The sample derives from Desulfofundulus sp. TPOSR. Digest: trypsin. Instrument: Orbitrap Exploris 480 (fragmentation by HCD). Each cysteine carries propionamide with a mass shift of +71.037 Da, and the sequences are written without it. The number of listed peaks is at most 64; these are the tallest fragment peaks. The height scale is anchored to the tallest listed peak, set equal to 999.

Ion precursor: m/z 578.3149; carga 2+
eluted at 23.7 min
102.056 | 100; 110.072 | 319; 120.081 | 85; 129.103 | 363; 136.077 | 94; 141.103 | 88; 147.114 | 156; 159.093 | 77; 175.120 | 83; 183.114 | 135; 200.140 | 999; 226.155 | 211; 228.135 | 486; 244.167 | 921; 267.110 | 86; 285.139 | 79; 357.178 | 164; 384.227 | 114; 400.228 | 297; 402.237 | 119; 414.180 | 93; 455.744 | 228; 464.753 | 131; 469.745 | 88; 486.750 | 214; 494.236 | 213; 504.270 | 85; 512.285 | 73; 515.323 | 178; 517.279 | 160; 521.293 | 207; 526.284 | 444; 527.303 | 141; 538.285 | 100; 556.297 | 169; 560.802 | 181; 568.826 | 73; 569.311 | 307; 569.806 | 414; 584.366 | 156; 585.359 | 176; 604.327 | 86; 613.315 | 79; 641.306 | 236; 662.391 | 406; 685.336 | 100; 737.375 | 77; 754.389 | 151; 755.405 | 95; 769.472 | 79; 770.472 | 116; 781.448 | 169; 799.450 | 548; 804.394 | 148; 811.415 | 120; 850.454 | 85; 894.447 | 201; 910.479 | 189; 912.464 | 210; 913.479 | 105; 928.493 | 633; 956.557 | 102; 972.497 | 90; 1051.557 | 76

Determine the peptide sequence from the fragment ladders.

The precursor m/z of 578.3149 at charge 2+ translates to a neutral mass of 1154.615 Da.

y ladder from the C-terminus, baseline water + proton = 19.018:
y1 147.114: +128.096 = K
y2 244.167: +97.053 = P
y4 402.237: +158.070 = a gap that could be A + S, or G + T
y5 515.323: +113.086 = L/I
y6 662.391: +147.068 = F
y7 799.450: +137.059 = H
y8 928.493: +129.043 = E
MH+ exceeds the last y ion by 227.13, corresponding to a gap that could be A + R, or L/I + N, or Q + V

b series (read from the N-terminus; start 1.007, a proton):
b2 228.135: +227.128 = a gap that could be A + R, or L/I + N, or Q + V
b3 357.178: +129.043 = E
b4 494.236: +137.058 = H
b5 641.306: +147.070 = F
b6 754.389: +113.083 = L/I
b7 811.415: +57.026 = G
b8 912.464: +101.049 = T
Last b ion to whole peptide (MH+, less water): 225.15 = a gap that could be K + P

So far the sequence reads (227.128 Da)EHFLGTPK, with masses in place of the unread parts. Read L as L or I.

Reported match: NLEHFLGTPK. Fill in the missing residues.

NL weighs 227.127, for the gap of 227.128.
The peptide's calculated mass is 1154.608 Da.

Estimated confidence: 0.99
Fragment ions: {"102.056": "Imm-E", "110.072": "Imm-H", "120.081": "Imm-F", "129.103": "y1-H2O+", "147.114": "y1+", "200.140": "a2+", "226.155": "y2-H2O+", "228.135": "b2+", "244.167": "y2+", "267.110": "internal EH", "357.178": "b3+", "384.227": "y4-H2O+", "400.228": "y7++", "402.237": "y4+", "414.180": "internal EHF", "455.744": "y8-H2O++", "464.753": "y8++", "494.236": "b4+", "512.285": "y9-H2O++", "515.323": "y5+", "521.293": "y9++", "569.311": "p-H2O++", "569.806": "p-NH3++", "613.315": "a5+", "641.306": "b5+", "662.391": "y6+", "754.389": "b6+", "799.450": "y7+", "811.415": "b7+", "894.447": "b8-H2O+", "910.479": "y8-H2O+", "912.464": "b8+", "928.493": "y8+"}